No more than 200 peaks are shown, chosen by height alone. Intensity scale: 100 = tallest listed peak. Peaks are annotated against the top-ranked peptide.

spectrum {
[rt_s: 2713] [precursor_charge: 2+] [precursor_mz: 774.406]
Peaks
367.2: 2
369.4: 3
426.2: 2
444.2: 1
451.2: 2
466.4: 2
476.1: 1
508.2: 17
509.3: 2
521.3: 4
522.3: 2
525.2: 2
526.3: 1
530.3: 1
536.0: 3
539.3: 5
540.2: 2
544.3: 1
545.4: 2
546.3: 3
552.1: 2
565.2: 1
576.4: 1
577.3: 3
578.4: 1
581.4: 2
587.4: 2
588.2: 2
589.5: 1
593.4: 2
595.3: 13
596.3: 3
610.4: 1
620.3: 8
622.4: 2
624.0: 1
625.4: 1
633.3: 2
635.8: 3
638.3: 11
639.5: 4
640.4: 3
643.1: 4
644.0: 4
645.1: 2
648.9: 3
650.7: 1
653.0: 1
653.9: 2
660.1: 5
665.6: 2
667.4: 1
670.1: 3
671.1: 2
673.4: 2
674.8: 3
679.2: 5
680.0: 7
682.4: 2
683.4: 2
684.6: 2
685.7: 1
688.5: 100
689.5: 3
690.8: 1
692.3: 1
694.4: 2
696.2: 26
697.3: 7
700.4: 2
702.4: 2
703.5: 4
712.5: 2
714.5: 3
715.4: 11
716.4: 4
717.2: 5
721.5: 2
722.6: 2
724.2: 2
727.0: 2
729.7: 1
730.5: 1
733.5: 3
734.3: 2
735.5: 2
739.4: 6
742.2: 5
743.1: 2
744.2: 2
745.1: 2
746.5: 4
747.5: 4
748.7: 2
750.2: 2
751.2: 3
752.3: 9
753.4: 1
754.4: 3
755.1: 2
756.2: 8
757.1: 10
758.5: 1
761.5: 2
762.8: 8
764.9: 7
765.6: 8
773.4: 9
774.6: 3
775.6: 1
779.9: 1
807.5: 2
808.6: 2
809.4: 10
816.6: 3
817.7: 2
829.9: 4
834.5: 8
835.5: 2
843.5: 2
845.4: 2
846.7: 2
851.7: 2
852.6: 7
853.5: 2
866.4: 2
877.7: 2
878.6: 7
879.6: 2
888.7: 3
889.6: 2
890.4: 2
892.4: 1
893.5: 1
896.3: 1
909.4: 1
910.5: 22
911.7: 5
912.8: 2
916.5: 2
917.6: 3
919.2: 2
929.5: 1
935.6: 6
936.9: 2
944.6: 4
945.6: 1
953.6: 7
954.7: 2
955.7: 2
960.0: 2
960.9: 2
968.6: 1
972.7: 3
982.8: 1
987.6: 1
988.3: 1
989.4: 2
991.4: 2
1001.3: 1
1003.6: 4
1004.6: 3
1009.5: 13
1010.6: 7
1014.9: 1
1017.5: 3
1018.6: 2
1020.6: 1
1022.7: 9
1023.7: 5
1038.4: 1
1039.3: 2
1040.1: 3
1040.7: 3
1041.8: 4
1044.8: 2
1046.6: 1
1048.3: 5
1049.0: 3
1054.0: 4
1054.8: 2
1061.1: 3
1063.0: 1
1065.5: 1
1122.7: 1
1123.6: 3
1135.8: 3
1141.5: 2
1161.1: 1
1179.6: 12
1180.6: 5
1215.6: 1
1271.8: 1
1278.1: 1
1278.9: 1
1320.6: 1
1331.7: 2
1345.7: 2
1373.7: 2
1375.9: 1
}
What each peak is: 508.2 y4, 595.3 y5, 696.2 y6, 809.4 y7, 910.5 y8, 1009.5 y9, 1179.6 y11, 688.5 y13^2, 539.3 b6, 638.3 b7, 739.4 b8, 852.6 b9, 953.6 b10, 1040.7 b11, 521.3 b6-H2O, 620.3 b7-H2O, 721.5 b8-H2O, 834.5 b9-H2O, 935.6 b10-H2O, 1022.7 b11-H2O, 765.6 precursor-H2O^2, 509.3 y4 iso1, 522.3 b6-H2O iso1, 540.2 b6 iso1, 596.3 y5 iso1, 639.5 b7 iso1, 697.3 y6 iso1, 835.5 b9-H2O iso1, 853.5 b9 iso1, 911.7 y8 iso1, 954.7 b10 iso1, 1010.6 y9 iso1, 1023.7 b11-H2O iso1, 1180.6 y11 iso1
Possible peptides:
* TAPVGLVTLTSGEM(+15.99)R (prob. 0.99)
Molecular formula: C65H114N18O23S
Monoisotopic mass: 1546.8025 Da
Explained intensity: 45%
Backbone bonds with an ion: 8 of 14
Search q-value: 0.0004

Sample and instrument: Cleaved with trypsin. Mass spectrometer LTQ Orbitrap Velos, fragmentation CID. Expect fragment mass errors of up to 0.5 m/z.